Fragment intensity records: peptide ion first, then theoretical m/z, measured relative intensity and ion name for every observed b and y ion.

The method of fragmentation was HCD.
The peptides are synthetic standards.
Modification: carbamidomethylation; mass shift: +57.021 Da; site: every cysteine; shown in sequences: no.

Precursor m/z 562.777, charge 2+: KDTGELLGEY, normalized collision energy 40
182.0812:10000 y1
244.1292:1200 b2
311.1237:200 y2
345.1768:300 b3
368.1452:100 y3
402.1983:400 b4
531.2409:1500 b5
644.3250:2700 b6
757.4091:600 b7
814.4305:700 b8
943.4731:300 b9

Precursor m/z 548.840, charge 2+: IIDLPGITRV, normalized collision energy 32
118.0863:200 y1
227.1754:1500 b2
321.7003:800 y6^2
342.2024:5498 b3
375.2350:100 y3
545.3406:600 y5
642.3933:10000 y6
755.4774:2000 y7
870.5043:6099 y8
983.5884:700 y9

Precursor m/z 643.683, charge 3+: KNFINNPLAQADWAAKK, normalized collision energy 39
147.1128:7645 y1
275.2078:5294 y2
346.2449:2059 y3
366.1954:2353 b6^2
390.2136:882 b3
414.7218:588 b7^2
417.2820:2353 y4
503.2976:1176 b4
603.3613:2940 y5
617.3406:2647 b5
718.3882:1470 y6
731.3835:10000 b6
789.4254:1764 y7
917.4839:1176 y8
988.5211:2353 y9
1101.6051:588 y10
1198.6578:588 y11

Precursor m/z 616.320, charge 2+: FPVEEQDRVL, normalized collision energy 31
132.1019:300 y1
245.1284:2800 b2
344.1969:500 b3
387.2714:1200 y3
473.2395:600 b4
501.2380:400 b8^2
502.2984:800 y4
542.7853:6899 y9^2
550.7722:400 b9^2
630.3569:1700 y5
759.3995:3501 y6
888.4421:10000 y7
987.5106:7700 y8
1084.5634:1899 y9

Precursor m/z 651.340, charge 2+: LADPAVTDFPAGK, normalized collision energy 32
147.1128:300 y1
185.1284:4299 b2
204.1343:1300 y2
275.1714:600 y3
300.1554:4199 b3
372.2242:8501 y4
397.2082:400 b4
468.2453:1000 b5
501.7664:7998 y10^2
519.2925:4900 y5
559.2798:500 y11^2
567.3137:900 b6
634.3195:2200 y6
735.3672:10000 y7
834.4356:6001 y8
905.4727:3701 y9
1002.5255:6401 y10
1117.5524:1899 y11
1188.5895:700 y12

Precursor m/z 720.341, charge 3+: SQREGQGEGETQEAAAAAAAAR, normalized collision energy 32
175.1190:1300 y1
216.0979:600 b2
246.1561:500 y2
317.1932:900 y3
372.1990:800 b3
388.2303:2200 y4
436.6965:100 b8^2
459.2674:4299 y5
465.2072:200 b9^2
501.2416:800 b4
529.7285:800 b10^2
530.3045:6299 y6
558.2631:600 b5
580.2523:1100 b11^2
601.3416:8901 y7
644.2816:900 b12^2
672.3787:10000 y8
686.3217:2400 b6
708.8029:1600 b13^2
743.4158:8398 y9
779.8400:200 b15^2
815.3586:200 b16^2
872.4584:5601 y10
929.4072:1500 b9
972.4619:200 y20^2
1000.5170:2000 y11
1058.4497:4600 b10
1101.5647:1000 y12
1159.4974:1300 b11
1287.5560:900 b12
1416.5986:200 b13